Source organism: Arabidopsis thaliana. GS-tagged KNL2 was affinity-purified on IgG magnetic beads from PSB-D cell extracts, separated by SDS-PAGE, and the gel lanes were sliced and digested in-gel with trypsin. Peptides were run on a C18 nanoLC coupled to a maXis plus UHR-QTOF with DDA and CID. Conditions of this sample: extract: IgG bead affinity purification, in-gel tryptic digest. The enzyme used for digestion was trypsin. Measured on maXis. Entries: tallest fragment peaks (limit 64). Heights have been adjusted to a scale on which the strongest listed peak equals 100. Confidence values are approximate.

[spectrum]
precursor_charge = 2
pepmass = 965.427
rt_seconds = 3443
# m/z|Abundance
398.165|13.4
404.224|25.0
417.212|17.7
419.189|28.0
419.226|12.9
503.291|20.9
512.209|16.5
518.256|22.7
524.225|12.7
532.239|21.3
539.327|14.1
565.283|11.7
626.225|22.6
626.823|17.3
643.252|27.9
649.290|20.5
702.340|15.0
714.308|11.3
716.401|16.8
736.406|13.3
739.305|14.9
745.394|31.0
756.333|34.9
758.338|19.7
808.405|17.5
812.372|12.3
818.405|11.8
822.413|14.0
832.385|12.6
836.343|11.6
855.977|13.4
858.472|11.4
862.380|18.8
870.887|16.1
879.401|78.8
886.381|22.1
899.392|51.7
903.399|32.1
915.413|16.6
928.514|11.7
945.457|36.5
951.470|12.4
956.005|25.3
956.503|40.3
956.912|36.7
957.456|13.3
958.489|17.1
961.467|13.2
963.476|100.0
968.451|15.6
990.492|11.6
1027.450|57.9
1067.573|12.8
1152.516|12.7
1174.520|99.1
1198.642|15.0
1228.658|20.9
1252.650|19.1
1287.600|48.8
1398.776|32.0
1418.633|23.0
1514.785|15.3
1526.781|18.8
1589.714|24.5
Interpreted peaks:
419.19  y3
518.26  y4
649.29  y5
899.39  y7
1027.45  y8
1174.52  y9
1287.60  y10
1418.63  y11
1589.71  y13
879.40  y15²⁺
398.17  b5
512.21  b6
643.25  b7
756.33  b8
903.40  b9
758.34  y12-NH3²⁺
870.89  y15-NH3²⁺
626.23  b7-NH3
739.31  b8-NH3
886.38  b9-NH3
956.91  p-NH3²⁺
Putative IDs:
1) GDPAGNMLFQSYMVEDR | 0.99
Modified residues: none
Formula: C82H124N22O28S2
Calculated monoisotopic mass: 1928.8397 Da
Intensity explained: 46%
Precursor neutral mass: 1928.839 Da